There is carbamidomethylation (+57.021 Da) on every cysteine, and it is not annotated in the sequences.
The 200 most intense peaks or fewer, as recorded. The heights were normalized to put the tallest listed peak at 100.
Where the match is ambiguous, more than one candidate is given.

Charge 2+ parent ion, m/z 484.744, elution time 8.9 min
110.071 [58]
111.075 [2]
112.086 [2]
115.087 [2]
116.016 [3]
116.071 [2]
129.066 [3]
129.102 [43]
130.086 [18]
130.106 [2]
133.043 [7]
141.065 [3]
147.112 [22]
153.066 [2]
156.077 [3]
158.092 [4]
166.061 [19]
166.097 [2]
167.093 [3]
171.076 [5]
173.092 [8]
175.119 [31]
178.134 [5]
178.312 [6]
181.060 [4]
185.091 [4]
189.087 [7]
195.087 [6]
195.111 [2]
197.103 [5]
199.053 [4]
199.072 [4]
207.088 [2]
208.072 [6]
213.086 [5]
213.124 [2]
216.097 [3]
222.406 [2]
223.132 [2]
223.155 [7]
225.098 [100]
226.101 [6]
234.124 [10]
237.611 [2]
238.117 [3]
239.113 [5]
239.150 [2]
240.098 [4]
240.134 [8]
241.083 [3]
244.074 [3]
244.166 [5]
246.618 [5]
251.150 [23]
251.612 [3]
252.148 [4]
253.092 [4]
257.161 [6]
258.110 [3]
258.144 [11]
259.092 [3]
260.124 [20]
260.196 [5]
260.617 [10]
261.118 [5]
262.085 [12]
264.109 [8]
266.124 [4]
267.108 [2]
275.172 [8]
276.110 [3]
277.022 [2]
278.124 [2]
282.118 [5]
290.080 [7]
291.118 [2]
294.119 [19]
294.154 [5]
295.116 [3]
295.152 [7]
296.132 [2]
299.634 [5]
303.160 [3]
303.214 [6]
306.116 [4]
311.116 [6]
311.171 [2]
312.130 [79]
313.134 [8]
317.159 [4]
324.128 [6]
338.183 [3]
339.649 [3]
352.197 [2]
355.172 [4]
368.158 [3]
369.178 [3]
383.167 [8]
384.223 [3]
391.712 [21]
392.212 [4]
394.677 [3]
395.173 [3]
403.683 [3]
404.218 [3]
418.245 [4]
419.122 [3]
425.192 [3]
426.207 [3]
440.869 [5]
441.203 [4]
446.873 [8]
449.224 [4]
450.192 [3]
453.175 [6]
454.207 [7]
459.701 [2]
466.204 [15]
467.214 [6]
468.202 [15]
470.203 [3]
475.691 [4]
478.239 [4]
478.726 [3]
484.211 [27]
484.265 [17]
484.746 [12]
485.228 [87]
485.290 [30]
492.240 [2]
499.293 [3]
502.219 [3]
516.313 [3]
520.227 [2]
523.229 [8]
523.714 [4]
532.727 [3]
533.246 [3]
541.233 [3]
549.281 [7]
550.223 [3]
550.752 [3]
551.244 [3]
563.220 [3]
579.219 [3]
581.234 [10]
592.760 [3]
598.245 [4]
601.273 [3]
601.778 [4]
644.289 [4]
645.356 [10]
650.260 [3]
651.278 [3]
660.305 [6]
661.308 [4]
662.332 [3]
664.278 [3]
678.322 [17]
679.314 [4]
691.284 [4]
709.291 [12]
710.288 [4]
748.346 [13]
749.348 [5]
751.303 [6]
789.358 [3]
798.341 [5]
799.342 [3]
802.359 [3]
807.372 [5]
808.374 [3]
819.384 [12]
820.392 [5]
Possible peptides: {"ADHEQQIK": "99%"}
PTMs: none
Elemental formula: C40H65N13O15
Share of listed intensity explained: 20%
Bond coverage: 7 of 7
Observed mass: 967.473 Da
Peak annotations: 147.11 (y(1)), 260.20 (y(2)), 516.31 (y(4)), 645.36 (y(5)), 391.71 (y(6)++), 449.22 (y(7)++), 324.13 (b(3)), 453.18 (b(4)), 581.23 (b(5)), 291.12 (b(5)++), 709.29 (b(6)), 129.10 (y(1)-H2O), 130.09 (y(1)-NH3), 499.29 (y(4)-NH3), 306.12 (b(3)-H2O), 563.22 (b(5)-H2O), 282.12 (b(5)-H2O++), 691.28 (b(6)-H2O), 296.13 (a(3)), 484.75 (p++), 110.07 (H immonium), 111.08 (H immonium M+1), 130.11 (y(1)-H2O M+1), 392.21 (y(6)++ M+1), 710.29 (b(6) M+1)

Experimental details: Organism of origin: Homo sapiens. The peptides result from digestion with trypsin. MS instrument: Orbitrap Fusion Lumos | fragmentation: HCD.